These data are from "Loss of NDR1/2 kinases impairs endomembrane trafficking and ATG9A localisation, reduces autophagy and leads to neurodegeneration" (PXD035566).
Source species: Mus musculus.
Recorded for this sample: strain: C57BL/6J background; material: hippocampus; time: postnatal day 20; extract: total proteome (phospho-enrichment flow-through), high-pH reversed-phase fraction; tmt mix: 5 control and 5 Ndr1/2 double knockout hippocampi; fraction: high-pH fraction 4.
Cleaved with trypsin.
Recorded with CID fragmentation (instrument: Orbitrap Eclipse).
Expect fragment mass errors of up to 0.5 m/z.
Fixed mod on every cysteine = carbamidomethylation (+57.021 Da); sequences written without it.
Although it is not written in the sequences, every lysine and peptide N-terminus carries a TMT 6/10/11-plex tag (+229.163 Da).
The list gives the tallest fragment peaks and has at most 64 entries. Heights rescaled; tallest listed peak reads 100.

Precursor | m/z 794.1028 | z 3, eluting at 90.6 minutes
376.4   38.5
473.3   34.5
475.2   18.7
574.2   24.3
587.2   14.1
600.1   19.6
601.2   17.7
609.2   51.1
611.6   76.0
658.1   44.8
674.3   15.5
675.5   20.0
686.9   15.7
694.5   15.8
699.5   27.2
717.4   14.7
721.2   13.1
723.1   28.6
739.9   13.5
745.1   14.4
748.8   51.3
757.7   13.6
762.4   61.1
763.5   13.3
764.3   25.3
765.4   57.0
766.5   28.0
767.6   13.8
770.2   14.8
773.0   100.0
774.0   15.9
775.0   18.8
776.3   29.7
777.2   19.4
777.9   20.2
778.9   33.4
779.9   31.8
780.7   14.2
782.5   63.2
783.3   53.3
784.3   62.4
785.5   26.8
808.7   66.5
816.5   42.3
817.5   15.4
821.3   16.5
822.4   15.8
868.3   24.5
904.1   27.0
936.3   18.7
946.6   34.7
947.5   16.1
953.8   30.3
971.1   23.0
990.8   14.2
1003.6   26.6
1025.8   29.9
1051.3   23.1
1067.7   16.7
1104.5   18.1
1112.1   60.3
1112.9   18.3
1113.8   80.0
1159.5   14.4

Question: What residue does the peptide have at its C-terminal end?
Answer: Lysine, written K.

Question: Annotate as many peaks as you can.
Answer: 376.4 [y1 +K], 611.6 [y8²⁺], 717.4 [y10²⁺ +PD], 1025.8 [y16²⁺], 816.5 [b6], 1159.5 [b9 +MPD], 723.1 [b11²⁺ +RE], 953.8 [b15²⁺], 475.2 [y2 or a3], 574.2 [b4 or y3], 904.1 [y13²⁺ or b14²⁺], 817.5 [b6 M+1]

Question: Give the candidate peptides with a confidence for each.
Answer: TATALEMPDRENTFVVK
Confidence: secure, 99%
Other contenders: -

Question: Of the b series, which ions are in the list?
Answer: b6, b9, b11 and b15.

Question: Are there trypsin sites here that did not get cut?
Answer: No cut occurred after R10, so the count is 1.

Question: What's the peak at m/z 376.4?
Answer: The identity of the m/z 376.4 peak is y1: the last residue (K), charge 1+.